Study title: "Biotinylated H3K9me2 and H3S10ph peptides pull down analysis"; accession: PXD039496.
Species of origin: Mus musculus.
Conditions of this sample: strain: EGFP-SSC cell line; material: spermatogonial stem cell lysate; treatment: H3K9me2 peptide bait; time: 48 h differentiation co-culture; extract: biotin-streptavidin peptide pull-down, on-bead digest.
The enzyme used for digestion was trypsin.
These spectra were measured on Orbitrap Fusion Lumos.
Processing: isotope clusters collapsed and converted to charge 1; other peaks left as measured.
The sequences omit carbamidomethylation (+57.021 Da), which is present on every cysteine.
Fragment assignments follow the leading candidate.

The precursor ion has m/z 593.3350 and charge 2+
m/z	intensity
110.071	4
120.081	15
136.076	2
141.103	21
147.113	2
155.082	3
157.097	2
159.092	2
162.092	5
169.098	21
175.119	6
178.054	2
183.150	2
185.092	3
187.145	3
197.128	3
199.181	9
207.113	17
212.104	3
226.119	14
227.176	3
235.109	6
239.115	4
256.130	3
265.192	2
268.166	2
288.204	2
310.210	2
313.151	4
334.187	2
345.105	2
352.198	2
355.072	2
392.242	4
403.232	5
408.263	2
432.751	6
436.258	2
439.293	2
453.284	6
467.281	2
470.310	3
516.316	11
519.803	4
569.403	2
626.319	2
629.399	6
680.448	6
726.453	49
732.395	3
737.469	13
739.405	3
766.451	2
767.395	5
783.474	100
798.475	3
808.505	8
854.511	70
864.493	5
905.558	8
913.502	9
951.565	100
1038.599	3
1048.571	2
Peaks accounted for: 175.119 y1 +R; 288.204 y2 +I; 403.232 y3 +S[Formyl]; 516.316 y4 +L; 629.399 y5 +I; 726.453 y6 +P; 783.474 y7 +G; 392.242 y7 2+; 854.511 y8 +A; 951.565 y9 +P; 1038.599 y10 +S; 519.803 y10 2+; 235.109 b2 +FS; 766.451 y7-NH3; 467.281 y9-H2O 2+; 207.113 a2; 141.103 int. PA-CO; 155.082 int. GP; 157.097 int. SP-CO; 169.098 int. PA; 185.092 int. SP; 199.181 int. IL-CO; 226.119 int. PAG; 227.176 int. IL; 256.130 int. SPA; 268.166 int. GPI; 313.151 int. SPAG; 436.258 int. PAGPI; 120.081 imm. F
Match: FSPAGPILS[Formyl]IR
Confidence: good, 90%
PTMs: formylation on S9 | Monoisotopic mass: 1184.6554 Da | Precursor error: +0.1 ppm | Neutral mass: 1184.655 Da | Order not fixed by the main ion series: none